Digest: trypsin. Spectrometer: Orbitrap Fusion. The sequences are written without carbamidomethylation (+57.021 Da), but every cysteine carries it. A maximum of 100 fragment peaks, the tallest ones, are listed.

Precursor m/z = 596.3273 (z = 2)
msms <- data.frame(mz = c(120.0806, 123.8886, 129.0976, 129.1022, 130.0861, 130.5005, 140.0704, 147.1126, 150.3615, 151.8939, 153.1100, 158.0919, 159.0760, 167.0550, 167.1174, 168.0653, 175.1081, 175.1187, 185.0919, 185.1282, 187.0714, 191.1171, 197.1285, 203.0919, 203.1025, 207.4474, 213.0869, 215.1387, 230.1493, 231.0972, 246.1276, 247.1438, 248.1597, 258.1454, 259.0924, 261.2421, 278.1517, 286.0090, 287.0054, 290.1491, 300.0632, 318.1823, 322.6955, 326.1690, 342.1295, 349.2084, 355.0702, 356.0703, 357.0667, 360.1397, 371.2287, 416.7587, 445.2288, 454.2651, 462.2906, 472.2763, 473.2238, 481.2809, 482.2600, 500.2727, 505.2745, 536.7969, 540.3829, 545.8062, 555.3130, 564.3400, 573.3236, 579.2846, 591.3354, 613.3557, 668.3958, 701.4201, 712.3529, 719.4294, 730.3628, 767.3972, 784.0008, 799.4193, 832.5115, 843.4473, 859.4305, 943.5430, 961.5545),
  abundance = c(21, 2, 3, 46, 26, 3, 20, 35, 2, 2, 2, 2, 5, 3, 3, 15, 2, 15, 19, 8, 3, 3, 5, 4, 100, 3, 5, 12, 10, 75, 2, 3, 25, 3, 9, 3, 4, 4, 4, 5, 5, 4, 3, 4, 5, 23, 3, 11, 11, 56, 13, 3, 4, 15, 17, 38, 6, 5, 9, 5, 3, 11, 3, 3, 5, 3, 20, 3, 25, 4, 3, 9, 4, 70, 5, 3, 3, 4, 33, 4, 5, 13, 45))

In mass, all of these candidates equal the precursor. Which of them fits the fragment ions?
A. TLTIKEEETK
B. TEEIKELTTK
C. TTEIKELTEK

Option B. b and y ions matched: 4 for A, 16 for B and 5 for C.

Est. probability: 0.99
Matched peaks: 203.1025 -> a2, 231.0972 -> b2, 719.4294 -> y6, 360.1397 -> b3, 129.1022 -> y1-H2O, 961.5545 -> y8, 472.2763 -> y8-H2O²⁺, 147.1126 -> y1, 832.5115 -> y7, 130.0861 -> y1-NH3, 591.3354 -> y5, 248.1597 -> y2, 349.2084 -> y3, 573.3236 -> y5-H2O, 462.2906 -> y4, 943.5430 -> y8-H2O, 371.2287 -> int EIK, 215.1387 -> int LT, 536.7969 -> y9-H2O²⁺, 230.1493 -> y2-H2O, 259.0924 -> int EE, 701.4201 -> y6-H2O, 473.2238 -> b4, 730.3628 -> b6, 197.1285 -> int LT-H2O, 342.1295 -> b3-H2O, 213.0869 -> b2-H2O, 481.2809 -> y8²⁺, 500.2727 -> int EEIK, 843.4473 -> b7, 712.3529 -> b6-H2O, 445.2288 -> a4, 258.1454 -> int KE, 545.8062 -> y9²⁺, 416.7587 -> y7²⁺